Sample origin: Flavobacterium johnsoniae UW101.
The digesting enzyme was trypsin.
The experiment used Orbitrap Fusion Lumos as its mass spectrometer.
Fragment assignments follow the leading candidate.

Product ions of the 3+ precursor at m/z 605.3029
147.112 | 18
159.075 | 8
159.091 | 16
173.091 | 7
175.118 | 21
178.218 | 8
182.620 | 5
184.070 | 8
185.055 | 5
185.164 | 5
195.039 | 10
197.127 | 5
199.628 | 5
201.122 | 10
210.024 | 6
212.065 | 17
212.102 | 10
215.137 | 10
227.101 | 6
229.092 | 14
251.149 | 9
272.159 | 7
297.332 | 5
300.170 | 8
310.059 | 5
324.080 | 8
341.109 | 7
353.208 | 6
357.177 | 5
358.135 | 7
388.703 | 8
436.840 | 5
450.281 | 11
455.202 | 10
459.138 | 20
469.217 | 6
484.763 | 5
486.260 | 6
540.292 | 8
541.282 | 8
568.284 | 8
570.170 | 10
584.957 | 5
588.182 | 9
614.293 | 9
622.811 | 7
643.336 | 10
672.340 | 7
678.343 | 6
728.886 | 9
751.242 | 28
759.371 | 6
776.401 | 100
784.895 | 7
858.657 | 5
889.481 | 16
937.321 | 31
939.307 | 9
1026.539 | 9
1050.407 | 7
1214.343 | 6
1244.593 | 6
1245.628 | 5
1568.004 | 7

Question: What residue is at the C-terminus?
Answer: R, arginine.

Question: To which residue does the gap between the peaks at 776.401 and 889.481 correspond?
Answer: Observed 113.080, residue mass 113.084, matched to leucine or isoleucine (L/I).

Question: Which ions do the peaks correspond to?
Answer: [(776.40, "y6"), (175.12, "y1"), (212.07, "b2-NH3"), (889.48, "y7"), (159.09, "imm W"), (229.09, "b2"), (450.28, "y3"), (212.10, "int PN"), (455.20, "int VW[Dioxidation]H"), (1026.54, "y8"), (614.29, "y9-NH3++"), (728.89, "y11++"), (251.15, "int HL"), (388.70, "y6++"), (568.28, "b9++"), (358.14, "b3"), (672.34, "y10++"), (784.90, "y12-NH3++"), (341.11, "b3-NH3"), (622.81, "y9++"), (759.37, "y6-NH3"), (469.22, "int W[Dioxidation]HL"), (1244.59, "y9"), (486.26, "y11+++"), (357.18, "int NEL")]

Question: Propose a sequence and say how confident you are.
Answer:
- NNELVW[Dioxidation]HLPNDFKR (0.90)